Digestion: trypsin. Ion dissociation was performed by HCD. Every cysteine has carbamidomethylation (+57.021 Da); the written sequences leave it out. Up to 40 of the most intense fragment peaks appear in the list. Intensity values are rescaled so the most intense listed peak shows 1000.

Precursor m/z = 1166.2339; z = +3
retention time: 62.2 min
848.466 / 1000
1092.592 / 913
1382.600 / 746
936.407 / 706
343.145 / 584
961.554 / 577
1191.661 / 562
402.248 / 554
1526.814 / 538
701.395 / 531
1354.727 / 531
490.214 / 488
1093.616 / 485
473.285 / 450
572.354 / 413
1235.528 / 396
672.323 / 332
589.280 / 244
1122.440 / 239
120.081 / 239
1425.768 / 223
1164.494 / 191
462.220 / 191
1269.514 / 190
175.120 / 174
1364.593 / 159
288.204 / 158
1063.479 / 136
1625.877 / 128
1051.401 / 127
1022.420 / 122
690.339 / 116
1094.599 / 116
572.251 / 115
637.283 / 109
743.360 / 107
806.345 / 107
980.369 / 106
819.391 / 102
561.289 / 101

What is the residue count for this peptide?
Peptide length = 31 residues.

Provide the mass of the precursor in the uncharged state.
The value is 3495.680 Da, the product of (m/z − 1.00728) and 3.

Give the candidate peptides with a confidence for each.
IPDDMSFSEAAAFPMNFVTAYVMLFEVANLR [0.99]

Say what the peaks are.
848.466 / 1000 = y7
1092.592 / 913 = y9
1382.600 / 746 = b13
936.407 / 706 = unassigned
343.145 / 584 = PMN internal
961.554 / 577 = y8
1191.661 / 562 = y10
402.248 / 554 = y3
1526.814 / 538 = y13
701.395 / 531 = y6
1354.727 / 531 = y11
490.214 / 488 = FPMN internal
1093.616 / 485 = unassigned
473.285 / 450 = y4
572.354 / 413 = y5
1235.528 / 396 = b12
672.323 / 332 = unassigned
589.280 / 244 = PMNFV internal
1122.440 / 239 = unassigned
120.081 / 239 = immonium F
1425.768 / 223 = y12
1164.494 / 191 = b11
462.220 / 191 = unassigned
1269.514 / 190 = unassigned
175.120 / 174 = y1
1364.593 / 159 = b13-H2O
288.204 / 158 = y2
1063.479 / 136 = unassigned
1625.877 / 128 = y14
1051.401 / 127 = unassigned
1022.420 / 122 = b9
690.339 / 116 = unassigned
1094.599 / 116 = unassigned
572.251 / 115 = unassigned
637.283 / 109 = unassigned
743.360 / 107 = unassigned
806.345 / 107 = b7
980.369 / 106 = unassigned
819.391 / 102 = unassigned
561.289 / 101 = unassigned

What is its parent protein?
Synaptic vesicle membrane protein VAT-1 homolog-like (VAT1L, Q9HCJ6), residues 149 to 179.